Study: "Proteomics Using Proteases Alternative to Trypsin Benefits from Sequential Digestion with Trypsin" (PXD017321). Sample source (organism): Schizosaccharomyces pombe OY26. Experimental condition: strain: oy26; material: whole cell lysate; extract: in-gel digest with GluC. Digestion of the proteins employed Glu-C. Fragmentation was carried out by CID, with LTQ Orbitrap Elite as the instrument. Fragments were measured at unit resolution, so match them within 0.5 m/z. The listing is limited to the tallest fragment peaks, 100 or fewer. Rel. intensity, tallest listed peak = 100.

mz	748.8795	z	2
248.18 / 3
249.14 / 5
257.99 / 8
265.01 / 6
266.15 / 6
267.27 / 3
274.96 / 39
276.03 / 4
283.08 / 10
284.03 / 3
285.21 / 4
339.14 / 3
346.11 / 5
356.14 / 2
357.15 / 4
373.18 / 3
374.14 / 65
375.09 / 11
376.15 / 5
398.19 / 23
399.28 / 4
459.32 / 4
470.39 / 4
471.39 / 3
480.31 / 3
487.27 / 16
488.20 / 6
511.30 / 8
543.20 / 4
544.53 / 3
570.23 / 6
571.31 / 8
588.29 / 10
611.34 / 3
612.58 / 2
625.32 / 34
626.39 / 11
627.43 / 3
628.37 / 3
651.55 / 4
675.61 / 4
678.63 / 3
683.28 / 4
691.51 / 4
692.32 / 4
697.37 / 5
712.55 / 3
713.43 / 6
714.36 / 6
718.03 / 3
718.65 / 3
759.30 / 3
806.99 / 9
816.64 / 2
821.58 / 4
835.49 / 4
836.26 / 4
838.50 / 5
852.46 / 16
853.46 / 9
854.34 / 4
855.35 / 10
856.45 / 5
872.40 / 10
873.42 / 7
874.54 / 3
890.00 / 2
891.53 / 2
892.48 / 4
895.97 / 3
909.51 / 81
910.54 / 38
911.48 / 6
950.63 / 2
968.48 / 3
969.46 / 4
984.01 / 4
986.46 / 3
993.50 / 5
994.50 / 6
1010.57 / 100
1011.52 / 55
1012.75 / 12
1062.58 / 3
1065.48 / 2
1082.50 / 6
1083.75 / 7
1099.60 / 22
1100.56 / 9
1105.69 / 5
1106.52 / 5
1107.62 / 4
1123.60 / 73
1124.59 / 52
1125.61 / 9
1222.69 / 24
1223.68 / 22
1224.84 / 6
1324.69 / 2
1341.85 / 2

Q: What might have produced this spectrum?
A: NC[+57.0215]VITGNLNILEH [secure, 99%]

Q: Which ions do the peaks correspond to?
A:
257.99 b2-NH3
274.96 b2
285.21 y2
346.11 a3
356.14 b3-H2O
357.15 b3-NH3
374.14 b3
375.09 b3 13C
398.19 y3
399.28 y3 13C
459.32 a4
487.27 b4
488.20 b4 13C
511.30 y4
570.23 b5-H2O
571.31 b5-NH3
588.29 b5
625.32 y5
626.39 y5 13C
628.37 b6-NH3
759.30 b7
835.49 y7-NH3
852.46 y7
853.46 y7 13C
855.35 b8-NH3
856.45 b8-NH3 13C
872.40 b8
873.42 b8 13C
891.53 y8-H2O
892.48 y8-NH3
909.51 y8
910.54 y8 13C
968.48 b9-H2O
969.46 b9-NH3
986.46 b9
993.50 y9-NH3
1010.57 y9
1011.52 y9 13C
1082.50 b10-NH3
1099.60 b10
1100.56 b10 13C
1105.69 y10-H2O
1123.60 y10
1124.59 y10 13C
1222.69 y11
1223.68 y11 13C
1324.69 b12-NH3

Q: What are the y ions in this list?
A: y2, y3, y4, y5, y7, y8, y9, y10 and y11.